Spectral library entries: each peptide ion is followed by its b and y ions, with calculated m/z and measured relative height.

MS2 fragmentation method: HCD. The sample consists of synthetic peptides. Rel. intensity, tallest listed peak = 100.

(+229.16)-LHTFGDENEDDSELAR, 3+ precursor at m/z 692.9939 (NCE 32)
175.119 [16%] = y1 / 240.660 [21%] = b2^2 /
246.156 [14%] = y2 / 291.184 [43%] = b3^2 /
343.254 [19%] = b1 / 359.240 [18%] = y3 /
364.718 [10%] = b4^2 / 393.229 [21%] = b5^2 /
450.742 [100%] = b6^2 / 480.313 [49%] = b2 /
488.283 [10%] = y4 / 515.264 [37%] = b7^2 /
572.285 [24%] = b8^2 / 575.315 [39%] = y5 /
581.361 [29%] = b3 / 636.807 [11%] = b9^2 /
690.342 [32%] = y6 / 694.320 [4%] = b10^2 /
728.429 [9%] = b4 / 751.833 [4%] = b11^2 /
785.451 [7%] = b5 / 795.349 [1%] = b12^2 /
805.369 [44%] = y7 / 859.871 [1%] = b13^2 /
900.478 [13%] = b6 / 916.413 [9%] = b14^2 /
934.411 [22%] = y8 / 1029.520 [6%] = b7 /
1048.454 [19%] = y9 / 1143.563 [2%] = b8 /
1177.497 [7%] = y10 / 1292.524 [4%] = y11 /
1349.545 [11%] = y12 / 1496.614 [2%] = y13

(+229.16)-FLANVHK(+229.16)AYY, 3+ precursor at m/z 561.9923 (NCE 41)
182.081 [2%] = y1 / 377.239 [18%] = b1 /
455.753 [2%] = y5^2 / 456.269 [7%] = b6^2 /
490.323 [30%] = b2 / 561.360 [46%] = b3 /
634.898 [1%] = b7^2 / 675.403 [100%] = b4 /
773.440 [18%] = y4 / 774.471 [45%] = b5 /
910.498 [7%] = y5 / 911.530 [4%] = b6

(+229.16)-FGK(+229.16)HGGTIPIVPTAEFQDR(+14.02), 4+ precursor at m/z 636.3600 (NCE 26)
189.135 [4%] = y1 / 304.162 [2%] = y2 /
381.894 [3%] = b7^3 / 419.589 [28%] = b8^3 /
432.220 [4%] = y3 / 451.940 [14%] = b9^3 /
464.792 [1%] = b4^2 / 489.238 [100%] = y8^2 /
489.634 [36%] = b10^3 / 522.657 [14%] = b11^3 /
538.772 [8%] = y9^2 / 572.337 [8%] = b7^2 /
579.289 [10%] = y4 / 628.879 [77%] = b8^2 /
643.841 [2%] = y11^2 / 677.406 [5%] = b9^2 /
708.331 [9%] = y5 / 733.948 [82%] = b10^2 /
779.368 [13%] = y6 / 783.482 [80%] = b11^2 /
880.416 [10%] = y7 / 977.469 [47%] = y8 /
1076.537 [1%] = y9

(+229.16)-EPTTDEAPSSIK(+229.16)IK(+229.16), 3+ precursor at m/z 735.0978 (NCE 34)
359.213 [100%] = b1 / 376.276 [31%] = y1 /
423.812 [10%] = y3^2 / 456.266 [3%] = b2 /
480.355 [7%] = y4^2 / 489.360 [18%] = y2 /
523.871 [9%] = y5^2 / 557.313 [6%] = b3 /
567.387 [3%] = y6^2 / 615.913 [60%] = y7^2 /
651.431 [22%] = y8^2 / 658.361 [5%] = b4 /
715.953 [29%] = y9^2 / 773.388 [25%] = b5 /
823.990 [8%] = y11^2 / 846.618 [12%] = y3 /
857.967 [12%] = b12^2 / 902.430 [14%] = b6 /
914.509 [8%] = b13^2 / 923.040 [47%] = y13^2 /
959.702 [3%] = y4 / 973.468 [15%] = b7 /
1046.734 [3%] = y5 / 1133.766 [3%] = y6 /
1230.819 [12%] = y7 / 1244.584 [2%] = b10 /
1301.856 [2%] = y8

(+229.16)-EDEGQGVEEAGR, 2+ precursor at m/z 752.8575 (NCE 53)
175.119 [83%] = y1 / 232.140 [17%] = y2 /
303.178 [58%] = y3 / 359.213 [45%] = b1 /
432.220 [25%] = y4 / 474.240 [100%] = b2 /
561.263 [7%] = y5 / 603.282 [44%] = b3 /
660.304 [35%] = b4 / 717.353 [5%] = y7 /
788.362 [29%] = b5 / 845.384 [48%] = b6 /
902.433 [8%] = y9 / 944.452 [5%] = b7 /
1031.475 [6%] = y10

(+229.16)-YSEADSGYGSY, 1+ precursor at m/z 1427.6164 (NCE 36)
182.081 [2%] = y1 / 269.113 [2%] = y2 /
393.234 [40%] = b1 / 480.266 [31%] = b2 /
609.308 [62%] = b3 / 680.345 [21%] = b4 /
795.372 [100%] = b5 / 882.404 [23%] = b6 /
939.426 [27%] = b7 / 1102.489 [8%] = b8 /
1159.510 [7%] = b9 / 1246.542 [3%] = b10

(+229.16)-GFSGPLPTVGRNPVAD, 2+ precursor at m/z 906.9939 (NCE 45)
134.045 [2%] = y1 / 205.082 [3%] = y2 /
287.192 [71%] = b1 / 304.150 [1%] = y3 /
401.203 [11%] = y4 / 434.260 [42%] = b2 /
515.246 [1%] = y5 / 521.292 [46%] = b3 /
578.314 [100%] = b4 / 649.875 [7%] = b11^2 /
671.347 [5%] = y6 / 675.366 [25%] = b5 /
706.896 [4%] = b12^2 / 728.369 [10%] = y7 /
755.422 [3%] = b13^2 / 788.450 [86%] = b6 /
827.437 [5%] = y8 / 885.503 [3%] = b7 /
928.485 [5%] = y9 / 986.551 [16%] = b8 /
1025.537 [19%] = y10 / 1085.619 [6%] = b9 /
1138.621 [2%] = y11 / 1142.641 [5%] = b10 /
1235.674 [6%] = y12 / 1292.696 [5%] = y13 /
1379.728 [5%] = y14

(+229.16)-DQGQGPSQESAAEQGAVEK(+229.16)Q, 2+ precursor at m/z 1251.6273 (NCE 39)
345.197 [100%] = b1 / 473.256 [50%] = b2 /
504.334 [71%] = y2 / 530.277 [53%] = b3 /
630.343 [54%] = y10^2 / 633.377 [59%] = y3 /
658.336 [89%] = b4 / 715.357 [55%] = b5 /
732.445 [31%] = y4 / 803.482 [17%] = y5 /
812.410 [7%] = b6 / 860.504 [43%] = y6 /
899.442 [18%] = b7 / 988.562 [21%] = y7 /
1027.501 [18%] = b8 / 1117.605 [14%] = y8 /
1156.543 [22%] = b9 / 1178.593 [5%] = b19^2 /
1188.642 [17%] = y9 / 1243.575 [22%] = b10 /
1259.679 [9%] = y10 / 1314.612 [12%] = b11 /
1346.711 [14%] = y11 / 1385.649 [9%] = b12 /
1475.754 [5%] = y12 / 1514.692 [9%] = b13 /
1642.751 [4%] = b14 / 1699.772 [2%] = b15 /
1770.809 [3%] = b16 / 1844.919 [2%] = y16

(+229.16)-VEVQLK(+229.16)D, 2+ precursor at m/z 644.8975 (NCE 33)
329.239 [61%] = b1 / 458.281 [61%] = b2 /
491.303 [27%] = y2 / 557.350 [34%] = b3 /
578.379 [100%] = b6^2 / 604.387 [27%] = y3 /
685.408 [36%] = b4 / 732.445 [25%] = y4 /
798.492 [21%] = b5 / 831.514 [29%] = y5 /
960.556 [43%] = y6